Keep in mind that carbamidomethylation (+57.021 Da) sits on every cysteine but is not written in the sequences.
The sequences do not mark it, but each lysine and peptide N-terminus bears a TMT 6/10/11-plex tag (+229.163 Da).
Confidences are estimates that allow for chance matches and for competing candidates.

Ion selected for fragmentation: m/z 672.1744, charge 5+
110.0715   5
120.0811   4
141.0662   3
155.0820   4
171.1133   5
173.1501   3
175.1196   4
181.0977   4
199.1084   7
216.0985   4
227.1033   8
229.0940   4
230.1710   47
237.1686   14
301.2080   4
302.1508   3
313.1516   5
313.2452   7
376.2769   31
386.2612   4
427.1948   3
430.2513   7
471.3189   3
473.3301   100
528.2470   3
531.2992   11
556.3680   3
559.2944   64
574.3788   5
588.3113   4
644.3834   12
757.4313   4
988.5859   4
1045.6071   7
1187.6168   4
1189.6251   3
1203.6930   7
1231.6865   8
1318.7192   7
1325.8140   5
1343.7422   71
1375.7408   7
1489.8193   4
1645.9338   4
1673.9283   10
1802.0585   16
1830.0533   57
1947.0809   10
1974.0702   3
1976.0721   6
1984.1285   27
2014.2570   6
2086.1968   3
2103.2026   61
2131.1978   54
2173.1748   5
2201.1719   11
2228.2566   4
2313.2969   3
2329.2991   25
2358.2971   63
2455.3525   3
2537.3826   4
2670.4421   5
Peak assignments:
- 473.3301: y2+
- 2103.2026: a14+
- 1830.0533: b11+
- 2131.1978: b14+
- 230.1710: intact tag
- 376.2769: y1+
- 1984.1285: b13+
- 1802.0585: a11+
- 237.1686: y2++
- 1231.6865: b7+
- 1045.6071: b6+
- 1375.7408: b9+
- 1203.6930: a7+
- 1318.7192: b8+
- 574.3788: y3+
- 313.1516: internal PTN
- 988.5859: b5+
- 2537.3826: b18-H2O+
- 120.0811: imm F
- 2228.2566: b15+
- 427.1948: internal PTNN
- 302.1508: internal PGF
- 528.2470: internal PGFPE
- 556.3680: y3-H2O+
Candidate peptides: {"TGENKGWSGPKPGFPEPTNNTPK": "99%"}
Formula: C140[13C]16H242N34[15N]4O43
Precursor mass error: +0.6 ppm
Cleavages seen: 12 of 22
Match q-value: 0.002
Protein match: Double-stranded RNA-binding protein Staufen homolog 2 (STAU2, Q9NUL3)
Location: 388-410
Measured neutral mass: 3355.836 Da
Order not shown by the fragments: T1-K5, P10-K11, P12-G13, E16-N20

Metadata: This one is from Homo sapiens. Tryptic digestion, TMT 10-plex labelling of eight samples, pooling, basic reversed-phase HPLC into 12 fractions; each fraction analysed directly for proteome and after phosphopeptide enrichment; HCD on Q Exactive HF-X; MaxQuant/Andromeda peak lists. Sample conditions: strain: iPSC line with NKX2-1 GFP and SFTPC tdTomato reporters; material: iPSC-derived alveolar epithelial type 2 cells; genotype: doxycycline-inducible KRAS G12D in AAVS1; extract: whole proteome; tmt mix: doxycycline vs vehicle. Enzymatic digestion was performed using trypsin. Measurements were performed with Q Exactive HF-X as the instrument. Where isotope peaks gave a fragment's charge, it was converted to its singly charged m/z.